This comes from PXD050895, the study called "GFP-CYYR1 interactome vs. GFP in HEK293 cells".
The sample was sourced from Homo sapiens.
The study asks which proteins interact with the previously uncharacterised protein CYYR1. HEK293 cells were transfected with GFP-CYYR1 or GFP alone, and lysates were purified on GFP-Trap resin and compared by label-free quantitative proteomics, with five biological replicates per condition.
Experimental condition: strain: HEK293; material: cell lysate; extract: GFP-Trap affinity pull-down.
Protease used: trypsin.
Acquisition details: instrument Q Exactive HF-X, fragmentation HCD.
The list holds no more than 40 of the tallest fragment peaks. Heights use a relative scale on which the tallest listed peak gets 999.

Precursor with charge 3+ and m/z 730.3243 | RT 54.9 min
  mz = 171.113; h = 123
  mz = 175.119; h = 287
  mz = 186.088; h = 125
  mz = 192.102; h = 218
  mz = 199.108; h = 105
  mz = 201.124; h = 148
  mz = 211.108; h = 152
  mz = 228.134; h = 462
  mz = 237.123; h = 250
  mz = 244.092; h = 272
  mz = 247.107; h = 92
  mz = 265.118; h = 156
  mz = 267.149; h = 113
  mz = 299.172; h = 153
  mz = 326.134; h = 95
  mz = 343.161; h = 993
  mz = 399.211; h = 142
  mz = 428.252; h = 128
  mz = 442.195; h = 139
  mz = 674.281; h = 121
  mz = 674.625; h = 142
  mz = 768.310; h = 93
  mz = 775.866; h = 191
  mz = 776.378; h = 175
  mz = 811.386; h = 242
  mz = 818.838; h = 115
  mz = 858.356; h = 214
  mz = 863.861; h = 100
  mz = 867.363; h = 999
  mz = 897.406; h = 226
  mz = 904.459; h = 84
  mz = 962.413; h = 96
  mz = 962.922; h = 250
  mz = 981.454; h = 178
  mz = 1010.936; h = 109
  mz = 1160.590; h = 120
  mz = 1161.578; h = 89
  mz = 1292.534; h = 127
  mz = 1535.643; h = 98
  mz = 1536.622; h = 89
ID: YTMGDAPDYDRSQWLNEK 90%
PTMs: none
Elemental formula: C95H137N25O33S
Calculated monoisotopic mass: 2187.9531 Da
Error: -0.9 ppm
Matched intensity: 19%
Bond coverage: 5 of 17
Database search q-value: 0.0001
Stretches of unproven order: Y1-T2, G4-D5, P7-R11, S12-K18
Identified fragments:
- 962.922: y16^2+
- 237.123: a2
- 811.386: y13^2+
- 897.406: y15^2+
- 775.866: y12^2+
- 265.118: b2
- 247.107: b2-18
- 904.459: y7